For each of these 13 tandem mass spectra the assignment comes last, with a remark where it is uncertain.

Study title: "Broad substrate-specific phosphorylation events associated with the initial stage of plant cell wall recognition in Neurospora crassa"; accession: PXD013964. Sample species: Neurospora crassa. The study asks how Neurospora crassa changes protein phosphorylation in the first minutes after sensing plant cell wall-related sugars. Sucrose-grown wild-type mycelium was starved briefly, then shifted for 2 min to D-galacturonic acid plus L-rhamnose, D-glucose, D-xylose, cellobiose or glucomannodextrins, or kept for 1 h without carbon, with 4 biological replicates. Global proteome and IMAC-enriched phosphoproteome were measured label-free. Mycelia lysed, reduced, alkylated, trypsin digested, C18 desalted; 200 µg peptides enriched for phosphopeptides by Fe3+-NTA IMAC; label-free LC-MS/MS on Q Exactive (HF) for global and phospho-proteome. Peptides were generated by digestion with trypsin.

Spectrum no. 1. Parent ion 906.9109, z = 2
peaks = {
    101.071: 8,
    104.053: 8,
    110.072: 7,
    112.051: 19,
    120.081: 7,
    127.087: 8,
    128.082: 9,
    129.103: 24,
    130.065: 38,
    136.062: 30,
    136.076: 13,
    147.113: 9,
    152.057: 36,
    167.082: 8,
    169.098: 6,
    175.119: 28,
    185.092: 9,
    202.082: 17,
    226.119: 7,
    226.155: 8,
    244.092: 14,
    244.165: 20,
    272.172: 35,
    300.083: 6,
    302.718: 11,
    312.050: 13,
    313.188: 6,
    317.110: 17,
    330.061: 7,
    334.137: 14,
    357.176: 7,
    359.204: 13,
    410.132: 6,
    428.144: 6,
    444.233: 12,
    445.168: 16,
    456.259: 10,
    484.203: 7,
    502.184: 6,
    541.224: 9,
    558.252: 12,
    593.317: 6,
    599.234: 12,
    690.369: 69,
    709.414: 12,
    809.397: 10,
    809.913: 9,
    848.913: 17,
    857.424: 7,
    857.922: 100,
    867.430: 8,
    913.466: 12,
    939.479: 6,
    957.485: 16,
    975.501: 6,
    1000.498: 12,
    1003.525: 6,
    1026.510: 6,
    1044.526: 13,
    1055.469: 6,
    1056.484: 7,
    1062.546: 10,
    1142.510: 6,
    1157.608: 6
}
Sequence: SNDQLLSPTS[Phospho]PPHSPR (0.80)
Assigned peaks: 101.071: immonium Q, 110.072: immonium H, 167.082: SP-H2O internal, 175.119: y1, 185.092: SP internal, 202.082: b2, 244.092: DQ internal, 272.172: y2, 300.083: b3-NH3, 317.110: b3, 357.176: DQL internal, 359.204: y3, 428.144: b4-NH3, 445.168: b4, 541.224: b5-NH3, 558.252: b5, 593.317: y5, 690.369: y6, 857.922: precursor-H3PO4++, 957.485: y9-H3PO4, 1044.526: y10-H3PO4, 1055.469: y9, 1142.510: y10, 1157.608: y11-H3PO4

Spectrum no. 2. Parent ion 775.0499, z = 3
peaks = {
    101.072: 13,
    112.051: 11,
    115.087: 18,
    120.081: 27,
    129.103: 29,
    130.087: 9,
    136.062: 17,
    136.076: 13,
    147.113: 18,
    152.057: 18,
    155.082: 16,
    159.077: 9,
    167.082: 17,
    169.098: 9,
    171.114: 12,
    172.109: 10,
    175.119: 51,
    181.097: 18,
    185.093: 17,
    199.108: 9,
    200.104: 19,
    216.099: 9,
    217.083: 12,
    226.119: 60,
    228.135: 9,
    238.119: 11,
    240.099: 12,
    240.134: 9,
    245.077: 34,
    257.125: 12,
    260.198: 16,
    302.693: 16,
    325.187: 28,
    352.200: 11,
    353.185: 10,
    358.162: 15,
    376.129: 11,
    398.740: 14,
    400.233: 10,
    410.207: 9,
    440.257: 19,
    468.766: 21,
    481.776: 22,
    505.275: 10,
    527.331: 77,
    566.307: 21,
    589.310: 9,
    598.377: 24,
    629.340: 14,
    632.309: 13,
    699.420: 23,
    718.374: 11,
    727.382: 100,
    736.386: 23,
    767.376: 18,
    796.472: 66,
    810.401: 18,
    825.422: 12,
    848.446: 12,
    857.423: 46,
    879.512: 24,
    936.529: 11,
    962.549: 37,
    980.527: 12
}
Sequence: QAGLGTTASNTSGVTT[Phospho]PTAPAAIR (0.80)
Assigned peaks: 101.072: a1, 172.109: a2, 175.119: y1, 200.104: b2, 228.135: GLG internal, 240.099: b3-NH3, 240.134: APA internal, 257.125: b3, 352.200: b4-H2O, 353.185: b4-NH3, 398.740: y8++, 410.207: b5-NH3, 440.257: y9-H3PO4++, 527.331: y5, 589.310: y11++, 598.377: y6, 629.340: b7, 699.420: y7, 796.472: y8, 879.512: y9-H3PO4

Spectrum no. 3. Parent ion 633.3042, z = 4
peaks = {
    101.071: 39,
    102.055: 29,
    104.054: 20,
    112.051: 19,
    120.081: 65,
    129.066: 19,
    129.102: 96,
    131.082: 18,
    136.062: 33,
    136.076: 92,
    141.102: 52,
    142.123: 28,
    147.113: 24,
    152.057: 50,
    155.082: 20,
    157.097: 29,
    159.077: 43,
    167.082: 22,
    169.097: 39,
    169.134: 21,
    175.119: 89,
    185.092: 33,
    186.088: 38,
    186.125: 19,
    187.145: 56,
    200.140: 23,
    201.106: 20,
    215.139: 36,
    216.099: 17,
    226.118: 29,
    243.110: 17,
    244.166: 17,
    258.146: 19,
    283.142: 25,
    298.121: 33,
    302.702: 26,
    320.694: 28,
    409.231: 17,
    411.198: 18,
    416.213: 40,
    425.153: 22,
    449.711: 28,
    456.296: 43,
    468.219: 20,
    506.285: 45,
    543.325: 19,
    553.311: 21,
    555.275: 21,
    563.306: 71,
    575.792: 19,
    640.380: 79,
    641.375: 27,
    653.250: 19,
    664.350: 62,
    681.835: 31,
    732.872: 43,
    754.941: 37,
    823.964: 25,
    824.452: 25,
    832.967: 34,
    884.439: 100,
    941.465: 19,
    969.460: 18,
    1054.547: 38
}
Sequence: LTGTS[Phospho]PMSS[Phospho]PIRPGYGKPSPLAR (0.60); else LTGTS[Phospho]PMS[Phospho]SPIRPGYGKPSPLAR (0.15); else LTGT[Phospho]SPMSS[Phospho]PIRPGYGKPSPLAR (0.10)
From protein: Glucan synthesis regulatory protein (cot-2, P38678)
Assigned peaks (first sequence): 104.054: immonium M, 136.076: immonium Y, 175.119: y1, 187.145: a2, 215.139: b2, 244.166: a3, 320.694: y6++, 456.296: y4, 543.325: y5, 563.306: y11-NH3++, 640.380: y6, 754.941: y14++, 832.967: y16-H3PO4++

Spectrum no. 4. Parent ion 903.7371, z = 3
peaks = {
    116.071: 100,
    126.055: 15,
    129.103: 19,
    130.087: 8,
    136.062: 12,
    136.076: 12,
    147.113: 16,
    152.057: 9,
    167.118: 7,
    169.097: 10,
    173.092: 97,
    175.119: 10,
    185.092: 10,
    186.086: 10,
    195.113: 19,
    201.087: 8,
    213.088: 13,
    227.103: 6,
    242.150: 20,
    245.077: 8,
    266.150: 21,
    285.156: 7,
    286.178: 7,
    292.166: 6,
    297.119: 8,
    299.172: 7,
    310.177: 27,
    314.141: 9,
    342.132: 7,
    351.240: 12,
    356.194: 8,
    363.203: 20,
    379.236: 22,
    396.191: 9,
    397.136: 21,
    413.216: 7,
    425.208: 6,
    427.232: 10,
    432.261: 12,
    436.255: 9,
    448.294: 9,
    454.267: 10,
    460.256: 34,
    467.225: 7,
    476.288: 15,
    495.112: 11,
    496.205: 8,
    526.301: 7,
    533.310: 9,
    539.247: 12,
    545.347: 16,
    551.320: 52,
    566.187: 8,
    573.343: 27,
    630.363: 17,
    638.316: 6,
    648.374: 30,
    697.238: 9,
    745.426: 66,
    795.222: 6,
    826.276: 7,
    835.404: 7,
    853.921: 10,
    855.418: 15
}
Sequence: IQGQVAEES[Phospho]PEDSGNDEVPPPPALGP (0.65); else IQGQVAEESPEDS[Phospho]GNDEVPPPPALGP (0.25)
From protein: Phosphatidylserine decarboxylase proenzyme 2 (PSD2, Q1K8E2)
Assigned peaks (first sequence): 116.071: y1, 167.118: PP-CO internal, 169.097: PA internal, 173.092: y2, 186.086: QG internal, 195.113: PP internal, 201.087: AE internal, 227.103: PE internal, 242.150: b2, 245.077: ED internal, 266.150: PPA internal, 285.156: GQV internal, 286.178: y3, 292.166: PPP internal, 299.172: b3, 342.132: PED internal, 356.194: GQVA internal, 363.203: PPPA internal, 379.236: PPAL internal, 413.216: QGQV internal, 427.232: b4, 436.255: PPALG internal, 454.267: y5, 460.256: PPPPA internal, 476.288: PPPAL internal, 526.301: b5, 533.310: PPPALG internal, 551.320: y6, 573.343: PPPPAL internal, 648.374: y7, 745.426: y8, 855.418: b8

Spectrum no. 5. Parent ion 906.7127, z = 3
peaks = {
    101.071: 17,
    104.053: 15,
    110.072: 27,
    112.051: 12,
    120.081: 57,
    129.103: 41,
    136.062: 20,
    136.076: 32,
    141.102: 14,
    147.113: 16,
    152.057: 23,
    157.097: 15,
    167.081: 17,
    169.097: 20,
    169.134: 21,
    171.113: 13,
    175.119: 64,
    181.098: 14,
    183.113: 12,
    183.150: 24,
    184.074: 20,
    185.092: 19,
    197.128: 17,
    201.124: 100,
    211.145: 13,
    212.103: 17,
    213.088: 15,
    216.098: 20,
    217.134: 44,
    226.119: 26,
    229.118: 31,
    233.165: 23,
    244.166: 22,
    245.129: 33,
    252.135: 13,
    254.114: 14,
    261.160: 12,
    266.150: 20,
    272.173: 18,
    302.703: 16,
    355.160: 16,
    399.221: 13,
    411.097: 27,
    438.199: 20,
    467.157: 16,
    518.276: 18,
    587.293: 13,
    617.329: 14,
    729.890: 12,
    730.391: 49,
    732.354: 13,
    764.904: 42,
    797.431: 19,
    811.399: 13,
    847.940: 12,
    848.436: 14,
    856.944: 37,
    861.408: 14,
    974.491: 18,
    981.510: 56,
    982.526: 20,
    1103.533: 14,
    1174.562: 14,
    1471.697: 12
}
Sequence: DLSSMYDFDGAGDS[Phospho]PVPSPLSSHTR (0.30); else DLSS[Phospho]MYDFDGAGDSPVPSPLSSHTR (0.15); else DLS[Phospho]SMYDFDGAGDSPVPSPLSSHTR (0.05)
Assigned peaks (first sequence): 104.053: immonium M, 110.072: immonium H, 120.081: immonium F, 136.076: immonium Y, 175.119: y1, 201.124: a2, 229.118: b2, 399.221: y7++, 587.293: y5, 797.431: y7, 981.510: y9

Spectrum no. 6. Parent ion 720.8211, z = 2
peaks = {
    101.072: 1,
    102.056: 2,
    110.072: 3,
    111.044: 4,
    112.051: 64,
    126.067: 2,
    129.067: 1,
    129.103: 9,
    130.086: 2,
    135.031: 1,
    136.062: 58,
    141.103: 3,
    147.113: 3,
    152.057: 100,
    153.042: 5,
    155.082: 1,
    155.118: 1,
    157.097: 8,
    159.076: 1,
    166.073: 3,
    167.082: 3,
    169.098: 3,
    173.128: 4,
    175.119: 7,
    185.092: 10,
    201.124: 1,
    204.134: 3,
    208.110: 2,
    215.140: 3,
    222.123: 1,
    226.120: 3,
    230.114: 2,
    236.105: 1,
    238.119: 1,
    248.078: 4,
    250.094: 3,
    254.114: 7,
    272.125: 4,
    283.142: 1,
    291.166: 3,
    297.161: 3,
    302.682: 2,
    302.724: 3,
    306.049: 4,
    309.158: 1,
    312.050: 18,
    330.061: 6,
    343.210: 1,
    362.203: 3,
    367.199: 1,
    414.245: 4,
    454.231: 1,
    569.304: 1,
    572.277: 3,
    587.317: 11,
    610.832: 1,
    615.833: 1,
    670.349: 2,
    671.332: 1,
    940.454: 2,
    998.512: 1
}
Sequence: SPSLNSST[Phospho]PQASGK (0.55); else SPSLNSS[Phospho]TPQASGK (0.20); else SPSLNS[Phospho]STPQASGK (0.20)
From protein: choline-phosphate cytidylyltransferase (NCU03880, Q7RXH0)
Assigned peaks (first sequence): 101.072: immonium Q, 129.103: y1-H2O, 130.086: y1-NH3, 147.113: y1, 157.097: a2, 167.082: b2-H2O, 185.092: b2, 204.134: y2, 254.114: b3-H2O, 272.125: b3, 291.166: y3, 362.203: y4, 367.199: b4-H2O, 569.304: y6-H2O, 587.317: y6, 670.349: y7-H3PO4

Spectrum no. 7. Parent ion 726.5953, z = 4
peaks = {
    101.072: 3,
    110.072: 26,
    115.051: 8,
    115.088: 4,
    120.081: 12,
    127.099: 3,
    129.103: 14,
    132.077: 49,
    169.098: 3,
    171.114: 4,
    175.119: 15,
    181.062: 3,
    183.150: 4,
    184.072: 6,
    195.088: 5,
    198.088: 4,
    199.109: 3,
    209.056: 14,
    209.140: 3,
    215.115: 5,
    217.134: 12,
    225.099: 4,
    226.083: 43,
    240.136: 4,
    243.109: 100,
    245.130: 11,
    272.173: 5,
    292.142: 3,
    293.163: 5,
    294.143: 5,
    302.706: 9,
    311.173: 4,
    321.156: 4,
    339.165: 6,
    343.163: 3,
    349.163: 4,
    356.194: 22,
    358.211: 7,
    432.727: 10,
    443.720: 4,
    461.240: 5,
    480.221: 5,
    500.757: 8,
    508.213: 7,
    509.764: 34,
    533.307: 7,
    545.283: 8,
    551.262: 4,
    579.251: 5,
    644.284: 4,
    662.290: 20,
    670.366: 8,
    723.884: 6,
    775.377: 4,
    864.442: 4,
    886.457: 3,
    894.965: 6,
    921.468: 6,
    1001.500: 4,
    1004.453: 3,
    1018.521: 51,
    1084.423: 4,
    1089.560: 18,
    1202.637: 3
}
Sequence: NQIPTDGHAT[Phospho]PTGSPFIAPGHGHGTVTR (0.70); else NQIPT[Phospho]DGHATPTGSPFIAPGHGHGTVTR (0.10); else NQIPTDGHATPTGS[Phospho]PFIAPGHGHGTVTR (0.10)
From protein: AMP deaminase (NCU02979, F5HH09)
Assigned peaks (first sequence): 101.072: immonium Q, 110.072: immonium H, 120.081: immonium F, 169.098: AP internal, 171.114: PT-CO internal, 175.119: y1, 195.088: GH internal, 199.109: PT internal, 215.115: a2, 217.134: PF-CO internal, 225.099: b2-H2O, 226.083: b2-NH3, 243.109: b2, 245.130: PF internal, 292.142: PGH internal, 339.165: b3-NH3, 343.163: PTGS internal, 349.163: PGHG internal, 356.194: b3, 358.211: y3-NH3, 432.727: y8++, 461.240: y9++, 500.757: y10-H2O++, 508.213: PTDGH internal, 509.764: y10++, 533.307: y5, 545.283: y11++, 579.251: PTDGHA internal, 670.366: y6, 723.884: y14++, 864.442: y8, 886.457: y18-NH3++, 894.965: y18++, 921.468: y9, 1001.500: y10-NH3, 1018.521: y10, 1089.560: y11, 1202.637: y12

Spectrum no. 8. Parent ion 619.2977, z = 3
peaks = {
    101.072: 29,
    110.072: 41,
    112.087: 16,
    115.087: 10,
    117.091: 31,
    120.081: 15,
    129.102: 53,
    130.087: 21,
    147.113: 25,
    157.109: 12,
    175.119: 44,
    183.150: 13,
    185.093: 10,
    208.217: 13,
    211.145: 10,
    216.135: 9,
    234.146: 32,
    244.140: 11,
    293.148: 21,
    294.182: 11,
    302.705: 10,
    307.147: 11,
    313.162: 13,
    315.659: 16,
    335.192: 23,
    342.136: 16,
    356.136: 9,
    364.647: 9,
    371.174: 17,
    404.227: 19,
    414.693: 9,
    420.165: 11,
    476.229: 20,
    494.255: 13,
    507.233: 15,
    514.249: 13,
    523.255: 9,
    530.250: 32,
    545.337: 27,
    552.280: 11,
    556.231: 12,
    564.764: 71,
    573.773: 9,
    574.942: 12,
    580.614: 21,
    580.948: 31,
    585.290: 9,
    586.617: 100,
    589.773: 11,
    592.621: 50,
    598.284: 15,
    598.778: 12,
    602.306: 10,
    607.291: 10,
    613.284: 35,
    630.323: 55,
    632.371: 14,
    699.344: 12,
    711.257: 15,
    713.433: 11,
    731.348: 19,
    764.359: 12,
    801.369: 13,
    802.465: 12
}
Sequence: RSS[Phospho]YHQSQGLSPLTSK (0.85); else RS[Phospho]SYHQSQGLSPLTSK (0.10)
PTMs: phosphorylation on S3 | Molecular formula: C75H123N24O29P | Precursor mass error: +4.7 ppm | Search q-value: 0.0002 | From protein: non-specific serine/threonine protein kinase (stk-6, V5IQF9)
Assigned peaks (first sequence): 101.072: immonium Q, 110.072: immonium H, 112.087: immonium R-NH3, 129.102: y1-H2O, 130.087: y1-NH3, 147.113: y1, 216.135: y2-H2O, 234.146: y2, 244.140: b2, 307.147: b5-H3PO4++, 313.162: b3-H3PO4, 335.192: y3, 356.136: b5++, 371.174: b6-H3PO4++, 414.693: b7-H3PO4++, 420.165: b6++, 476.229: b4-H3PO4, 507.233: b9-H3PO4++, 545.337: y5, 607.291: b11-H3PO4++, 613.284: precursor-H2O+++, 632.371: y6, 711.257: b5, 802.465: y8

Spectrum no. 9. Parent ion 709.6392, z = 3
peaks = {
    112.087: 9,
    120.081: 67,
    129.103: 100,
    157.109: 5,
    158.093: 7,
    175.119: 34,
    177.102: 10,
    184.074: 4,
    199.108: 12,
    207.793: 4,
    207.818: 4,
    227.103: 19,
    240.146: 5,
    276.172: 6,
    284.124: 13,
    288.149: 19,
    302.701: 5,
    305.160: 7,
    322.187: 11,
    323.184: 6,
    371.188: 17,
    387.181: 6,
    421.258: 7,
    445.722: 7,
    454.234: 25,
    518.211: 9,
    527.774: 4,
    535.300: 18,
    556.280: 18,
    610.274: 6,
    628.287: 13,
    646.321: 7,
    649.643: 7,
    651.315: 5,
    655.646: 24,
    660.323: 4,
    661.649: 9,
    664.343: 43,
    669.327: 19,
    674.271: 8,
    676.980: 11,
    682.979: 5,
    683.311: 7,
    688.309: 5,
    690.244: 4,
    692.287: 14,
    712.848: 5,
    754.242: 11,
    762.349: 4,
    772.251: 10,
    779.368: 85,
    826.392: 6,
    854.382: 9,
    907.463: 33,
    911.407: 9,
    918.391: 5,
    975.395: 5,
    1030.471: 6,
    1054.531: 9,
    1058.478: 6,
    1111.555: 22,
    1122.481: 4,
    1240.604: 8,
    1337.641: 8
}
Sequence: RMT[Phospho]M[Oxidation]SSPEGFKDENVFR (0.85); else RM[Oxidation]T[Phospho]MSSPEGFKDENVFR (0.05)
PTMs: phosphorylation on T3 and oxidation on M4 | Molecular formula: C86H136N25O32PS2 | Precursor mass error: -0.2 ppm | From protein: glucokinase (NCU00575, Q7SF75)
Assigned peaks (first sequence): 112.087: immonium R-NH3, 120.081: immonium F, 157.109: y1-H2O, 158.093: y1-NH3, 175.119: y1, 199.108: PE-CO internal, 227.103: PE internal, 276.172: FK internal, 284.124: PEG internal, 288.149: b2, 305.160: y2-NH3, 322.187: y2, 371.188: b3-H3PO4, 421.258: y3, 445.722: y7-NH3++, 454.234: y7++, 527.774: y8++, 535.300: y4, 556.280: y9++, 660.323: y11-H2O++, 664.343: y5, 669.327: y11++, 676.980: precursor-H3PO4+++, 688.309: precursor-CH4SO+++, 692.287: b6-H3PO4, 712.848: y12++, 762.349: y6-NH3, 772.251: b6-H2O, 779.368: y6, 854.382: b15-H3PO4++, 907.463: y7, 918.391: b8-H3PO4, 975.395: b9-H3PO4, 1054.531: y8, 1111.555: y9, 1122.481: b10-H3PO4, 1240.604: y10, 1337.641: y11

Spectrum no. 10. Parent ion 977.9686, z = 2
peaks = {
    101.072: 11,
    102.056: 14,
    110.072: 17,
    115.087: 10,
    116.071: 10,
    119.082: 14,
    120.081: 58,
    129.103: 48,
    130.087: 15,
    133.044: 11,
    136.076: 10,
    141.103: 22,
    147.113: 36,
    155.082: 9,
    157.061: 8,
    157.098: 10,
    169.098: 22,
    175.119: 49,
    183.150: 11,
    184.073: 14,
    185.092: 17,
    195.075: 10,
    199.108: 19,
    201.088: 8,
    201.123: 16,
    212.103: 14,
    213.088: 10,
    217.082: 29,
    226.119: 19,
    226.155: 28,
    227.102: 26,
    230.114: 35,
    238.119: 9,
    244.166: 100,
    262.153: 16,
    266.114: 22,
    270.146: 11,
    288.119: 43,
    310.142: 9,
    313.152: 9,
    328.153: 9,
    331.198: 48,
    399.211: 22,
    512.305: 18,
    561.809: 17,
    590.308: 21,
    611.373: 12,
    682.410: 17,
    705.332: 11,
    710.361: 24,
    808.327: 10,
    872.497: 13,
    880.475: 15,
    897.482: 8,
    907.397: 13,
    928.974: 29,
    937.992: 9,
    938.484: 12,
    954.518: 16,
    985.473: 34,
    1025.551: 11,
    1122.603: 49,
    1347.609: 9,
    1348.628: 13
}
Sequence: SEAIASSRNS[Phospho]PLSMLSPK (0.50); else SEAIAS[Phospho]SRNSPLSMLSPK (0.20); else SEAIASS[Phospho]RNSPLSMLSPK (0.15)
From protein: SURF6-domain-containing protein (NCU06090, Q7S482)
Assigned peaks (first sequence): 102.056: immonium E, 129.103: y1-H2O, 130.087: y1-NH3, 147.113: y1, 217.082: b2, 226.155: y2-H2O, 244.166: y2, 288.119: b3, 331.198: y3, 872.497: y8, 928.974: precursor-H3PO4++, 985.473: b10-H3PO4

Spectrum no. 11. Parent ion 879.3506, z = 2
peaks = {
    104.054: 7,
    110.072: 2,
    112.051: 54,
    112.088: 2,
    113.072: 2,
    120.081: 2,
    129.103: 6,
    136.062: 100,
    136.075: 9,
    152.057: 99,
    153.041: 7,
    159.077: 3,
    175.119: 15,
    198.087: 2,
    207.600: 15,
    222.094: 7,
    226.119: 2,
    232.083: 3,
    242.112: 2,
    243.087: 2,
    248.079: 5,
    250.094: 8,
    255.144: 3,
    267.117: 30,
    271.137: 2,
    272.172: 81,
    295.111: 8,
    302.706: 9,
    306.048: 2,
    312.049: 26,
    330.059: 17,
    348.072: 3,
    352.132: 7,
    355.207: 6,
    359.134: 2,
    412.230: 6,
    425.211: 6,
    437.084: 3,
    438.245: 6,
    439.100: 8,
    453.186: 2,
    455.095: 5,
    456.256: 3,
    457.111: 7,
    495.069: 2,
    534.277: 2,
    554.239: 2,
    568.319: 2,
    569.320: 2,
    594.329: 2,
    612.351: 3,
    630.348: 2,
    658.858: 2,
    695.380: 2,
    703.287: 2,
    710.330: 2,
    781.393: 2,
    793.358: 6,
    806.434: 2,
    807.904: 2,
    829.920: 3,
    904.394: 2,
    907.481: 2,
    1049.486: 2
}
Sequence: MYGTGTGAQT[Phospho]GVTT[Phospho]PR (0.75); else MYGT[Phospho]GTGAQTGVTT[Phospho]PR (0.10); else MYGTGT[Phospho]GAQTGVTT[Phospho]PR (0.10)
From protein: Fatty acid synthase subunit beta (cel-2, V5IMJ4)
Assigned peaks (first sequence): 104.054: immonium M, 112.088: immonium R-NH3, 136.075: immonium Y, 175.119: y1, 255.144: y2-NH3, 267.117: a2, 272.172: y2, 295.111: b2, 352.132: b3, 355.207: y3-H3PO4, 453.186: b4, 456.256: y4-H3PO4, 554.239: y4, 612.351: y6-H3PO4, 710.330: y6, 793.358: y7-H3PO4, 1049.486: y10-H3PO4

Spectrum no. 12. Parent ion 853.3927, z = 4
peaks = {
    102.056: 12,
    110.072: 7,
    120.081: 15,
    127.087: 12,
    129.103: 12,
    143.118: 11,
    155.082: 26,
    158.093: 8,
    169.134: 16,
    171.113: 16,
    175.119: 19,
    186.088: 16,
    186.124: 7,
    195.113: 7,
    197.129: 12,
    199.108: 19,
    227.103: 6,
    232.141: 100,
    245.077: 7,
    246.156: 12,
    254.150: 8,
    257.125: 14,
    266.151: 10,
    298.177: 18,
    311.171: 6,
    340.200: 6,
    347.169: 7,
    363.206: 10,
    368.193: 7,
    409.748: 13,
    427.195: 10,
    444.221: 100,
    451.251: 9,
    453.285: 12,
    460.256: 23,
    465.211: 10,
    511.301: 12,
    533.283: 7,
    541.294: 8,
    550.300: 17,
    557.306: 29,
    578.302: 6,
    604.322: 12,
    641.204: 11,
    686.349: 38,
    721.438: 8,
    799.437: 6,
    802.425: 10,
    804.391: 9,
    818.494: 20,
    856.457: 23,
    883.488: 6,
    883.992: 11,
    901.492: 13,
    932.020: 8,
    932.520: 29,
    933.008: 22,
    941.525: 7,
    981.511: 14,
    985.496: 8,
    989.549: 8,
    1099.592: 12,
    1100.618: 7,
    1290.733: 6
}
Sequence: TPVPVAQHAPTPPPPAPES[Phospho]DDDEEGIEIPDGR (0.85)
PTMs: phosphorylation on S19 | Molecular formula: C144H221N38O56P | Precursor mass error: +1.9 ppm | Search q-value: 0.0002 | From protein: Diploid state maintenance protein chpA (NCU03087, V5IRK3)
Assigned peaks: 102.056: immonium E, 110.072: immonium H, 158.093: y1-NH3, 169.134: PV-CO internal, 171.113: a2, 175.119: y1, 195.113: PP internal, 197.129: PV internal, 199.108: b2, 227.103: PE internal, 232.141: y2, 245.077: DE internal, 266.151: PPA internal, 298.177: b3, 347.169: y3, 363.206: PPPA internal, 427.195: y4-NH3, 444.221: y4, 451.251: b9++, 460.256: PPPPA internal, 533.283: PVAQH internal, 541.294: b11-H2O++, 550.300: b11++, 557.306: y5, 604.322: PVAQHA internal, 686.349: y6, 799.437: y7, 856.457: y8, 883.488: b9-H2O, 901.492: b9, 981.511: b10-NH3, 985.496: y9, 1099.592: b11

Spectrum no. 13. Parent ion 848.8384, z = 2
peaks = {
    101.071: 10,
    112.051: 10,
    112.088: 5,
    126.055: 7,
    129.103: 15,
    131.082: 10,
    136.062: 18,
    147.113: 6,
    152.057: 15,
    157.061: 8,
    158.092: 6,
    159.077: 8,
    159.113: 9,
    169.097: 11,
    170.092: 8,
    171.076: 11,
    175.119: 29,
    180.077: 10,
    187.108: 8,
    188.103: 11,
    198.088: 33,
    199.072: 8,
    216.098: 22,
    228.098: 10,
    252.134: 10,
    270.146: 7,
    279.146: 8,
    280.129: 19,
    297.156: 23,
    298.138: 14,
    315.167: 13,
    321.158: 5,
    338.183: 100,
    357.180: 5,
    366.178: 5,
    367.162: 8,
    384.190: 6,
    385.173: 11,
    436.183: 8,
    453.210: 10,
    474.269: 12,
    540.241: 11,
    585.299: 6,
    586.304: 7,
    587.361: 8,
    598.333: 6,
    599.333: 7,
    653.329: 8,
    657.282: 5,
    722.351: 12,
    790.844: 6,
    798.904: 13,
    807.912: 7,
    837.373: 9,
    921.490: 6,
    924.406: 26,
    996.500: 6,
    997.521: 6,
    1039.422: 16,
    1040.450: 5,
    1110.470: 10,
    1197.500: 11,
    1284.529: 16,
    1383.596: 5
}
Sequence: QSVSSADSDS[Phospho]LSDYR (0.95)
PTMs: phosphorylation on S10 | Molecular formula: C64H102N19O33P | Precursor mass error: -0.2 ppm | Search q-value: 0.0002 | From protein: Developmental regulator flbA (NCU08319, V5IQ27)
Assigned peaks: 101.071: a1, 112.088: immonium R-NH3, 131.082: SA-CO internal, 158.092: y1-NH3, 159.077: SA internal, 159.113: SV-CO internal, 169.097: SV-H2O internal, 175.119: y1, 187.108: SV internal, 188.103: a2, 198.088: b2-H2O, 199.072: b2-NH3, 216.098: b2, 297.156: b3-H2O, 298.138: b3-NH3, 315.167: b3, 321.158: y2-NH3, 338.183: y2, 384.190: b4-H2O, 385.173: b4-NH3, 436.183: y3-NH3, 453.210: y3, 540.241: y4, 653.329: y5, 657.282: b7-H2O, 722.351: y6-H3PO4, 837.373: y7-H3PO4, 924.406: y8-H3PO4, 1110.470: y10-H3PO4, 1197.500: y11-H3PO4, 1284.529: y12-H3PO4, 1383.596: y13-H3PO4